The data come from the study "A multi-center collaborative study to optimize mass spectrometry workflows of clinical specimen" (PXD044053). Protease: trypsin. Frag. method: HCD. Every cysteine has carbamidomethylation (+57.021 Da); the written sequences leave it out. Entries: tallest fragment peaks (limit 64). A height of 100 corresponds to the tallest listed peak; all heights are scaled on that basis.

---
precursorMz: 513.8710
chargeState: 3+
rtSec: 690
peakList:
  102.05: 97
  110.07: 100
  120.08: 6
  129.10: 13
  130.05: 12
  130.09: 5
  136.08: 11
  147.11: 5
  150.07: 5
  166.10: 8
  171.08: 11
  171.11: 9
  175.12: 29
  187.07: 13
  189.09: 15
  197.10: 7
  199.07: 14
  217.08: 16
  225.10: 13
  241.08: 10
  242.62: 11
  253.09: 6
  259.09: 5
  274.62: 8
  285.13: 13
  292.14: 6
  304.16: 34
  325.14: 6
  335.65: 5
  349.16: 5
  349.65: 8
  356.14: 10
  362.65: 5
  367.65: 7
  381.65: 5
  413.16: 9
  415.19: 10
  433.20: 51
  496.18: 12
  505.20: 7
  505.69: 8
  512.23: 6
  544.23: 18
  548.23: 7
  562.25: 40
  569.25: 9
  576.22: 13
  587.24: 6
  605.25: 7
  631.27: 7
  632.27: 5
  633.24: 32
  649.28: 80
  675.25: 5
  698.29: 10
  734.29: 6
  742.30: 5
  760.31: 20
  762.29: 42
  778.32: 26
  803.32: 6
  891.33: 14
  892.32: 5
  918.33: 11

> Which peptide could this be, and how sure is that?
M[Oxidation]AHGYGEESEEER
Confidence in the match: confident, 99%
Also possible: none in contention

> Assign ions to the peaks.
imm E 102.05
imm H 110.07
imm Y 136.08
y1+ 175.12
int GE 187.07
int ES-CO 189.09
int ES-H2O 199.07
int ES 217.08
int EE-H2O 241.08
int EE 259.09
b3-CH4SO+ 292.14
y2+ 304.16
y5++ 325.14
b4-CH4SO+ 349.16
b3+ 356.14
b7++ 381.65
b4+ 413.16
y3+ 433.20
b5-CH4SO+ 512.23
y4-H2O+ 544.23
a5+ 548.23
y4+ 562.25
b6-CH4SO+ 569.25
b5+ 576.22
a6+ 605.25
y5-H2O+ 631.27
b6+ 633.24
y5+ 649.28
b7-CH4SO+ 698.29
a7+ 734.29
y6-H2O+ 760.31
b7+ 762.29
y6+ 778.32
b8+ 891.33

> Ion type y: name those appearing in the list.
y1, y2, y3, y4, y5 and y6.

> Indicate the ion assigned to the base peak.
Peak m/z 110.07 -> imm H: the immonium ion of histidine.

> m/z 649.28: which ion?
The identity of the m/z 649.28 peak is y5+: the last 5 residues (SEEER), charge 1+.